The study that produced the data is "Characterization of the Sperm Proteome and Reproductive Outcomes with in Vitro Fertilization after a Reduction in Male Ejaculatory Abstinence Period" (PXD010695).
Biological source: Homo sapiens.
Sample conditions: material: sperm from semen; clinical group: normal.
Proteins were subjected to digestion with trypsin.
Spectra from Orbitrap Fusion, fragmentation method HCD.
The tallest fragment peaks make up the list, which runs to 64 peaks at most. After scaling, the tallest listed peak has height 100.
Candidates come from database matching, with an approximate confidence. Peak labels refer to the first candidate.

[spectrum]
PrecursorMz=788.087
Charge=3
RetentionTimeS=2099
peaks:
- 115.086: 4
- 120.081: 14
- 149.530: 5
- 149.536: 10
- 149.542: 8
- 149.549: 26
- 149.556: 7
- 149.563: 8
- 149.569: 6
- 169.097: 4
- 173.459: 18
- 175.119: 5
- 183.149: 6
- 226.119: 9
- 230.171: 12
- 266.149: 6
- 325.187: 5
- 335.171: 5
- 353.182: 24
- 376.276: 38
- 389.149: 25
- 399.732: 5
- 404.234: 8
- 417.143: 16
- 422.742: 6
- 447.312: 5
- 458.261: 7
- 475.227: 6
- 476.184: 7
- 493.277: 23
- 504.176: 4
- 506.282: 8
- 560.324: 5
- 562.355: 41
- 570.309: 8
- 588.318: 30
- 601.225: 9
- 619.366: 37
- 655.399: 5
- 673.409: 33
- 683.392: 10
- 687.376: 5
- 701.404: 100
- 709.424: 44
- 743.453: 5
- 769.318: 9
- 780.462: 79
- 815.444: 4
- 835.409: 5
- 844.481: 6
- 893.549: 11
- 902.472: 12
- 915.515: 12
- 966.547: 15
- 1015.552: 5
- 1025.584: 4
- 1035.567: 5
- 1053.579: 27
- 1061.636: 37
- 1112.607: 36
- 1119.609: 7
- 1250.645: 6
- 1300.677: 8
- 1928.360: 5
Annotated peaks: 619.37 is b3, 1112.61 is y10, 588.32 is y5, 120.08 is immonium F, 230.17 is tag ion, 902.47 is y8, 915.52 is b6, 1300.68 is y12, 506.28 is b2, 1119.61 is b8, 844.48 is b5, 475.23 is y4, 1250.65 is b9, 175.12 is y1, 687.38 is y6, 1015.55 is y9, 815.44 is y7
Proposed peptide: (tmt)-EFIPQAFGMPLSQVIANDR
Confidence: 0.99
Modifications: a TMT 6/10/11-plex tag on the N-terminus
Formula: C104[13C]4H169N26[15N]O30S
Calculated mass: 2361.2354 Da
Backbone bonds with an ion: 14 of 18
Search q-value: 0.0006
Protein match: Rho GTPase-activating protein 6 (ARHGAP6, O43182)
Location: 274-292
Protein's organism: Homo sapiens